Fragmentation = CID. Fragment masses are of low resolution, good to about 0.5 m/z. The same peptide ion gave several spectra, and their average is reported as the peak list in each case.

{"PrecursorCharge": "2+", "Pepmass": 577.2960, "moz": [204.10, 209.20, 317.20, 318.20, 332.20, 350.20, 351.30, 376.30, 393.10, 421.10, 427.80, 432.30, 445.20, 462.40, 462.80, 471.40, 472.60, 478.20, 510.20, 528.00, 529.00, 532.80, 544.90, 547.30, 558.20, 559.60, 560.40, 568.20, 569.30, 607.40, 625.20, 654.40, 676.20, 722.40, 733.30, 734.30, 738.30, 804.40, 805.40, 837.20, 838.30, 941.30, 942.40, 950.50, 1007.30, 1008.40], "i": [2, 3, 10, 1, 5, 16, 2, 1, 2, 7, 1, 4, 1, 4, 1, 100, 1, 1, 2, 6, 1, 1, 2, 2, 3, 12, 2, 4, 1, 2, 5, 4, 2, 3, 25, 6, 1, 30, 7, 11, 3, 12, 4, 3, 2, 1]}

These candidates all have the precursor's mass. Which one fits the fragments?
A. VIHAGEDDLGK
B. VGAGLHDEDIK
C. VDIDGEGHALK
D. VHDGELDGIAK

Option A: VIHAGEDDLGK. Matches (b and y ions) = 18 for A, 2 for B, 3 for C and 2 for D.

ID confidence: 99%
Matched peaks:
y3: 317.20
b3-18: 332.20
b3: 350.20
b3 iso1: 351.30
a4: 393.10
b4: 421.10
y4: 432.30
y9(2+): 471.40
y10(2+): 528.00
y5: 547.30
precursor-18(2+): 568.20
b6: 607.40
b7: 722.40
y7: 733.30
y7 iso1: 734.30
y8: 804.40
y8 iso1: 805.40
b8: 837.20
b8 iso1: 838.30
y9: 941.30
y9 iso1: 942.40
b9: 950.50
b10: 1007.30
b10 iso1: 1008.40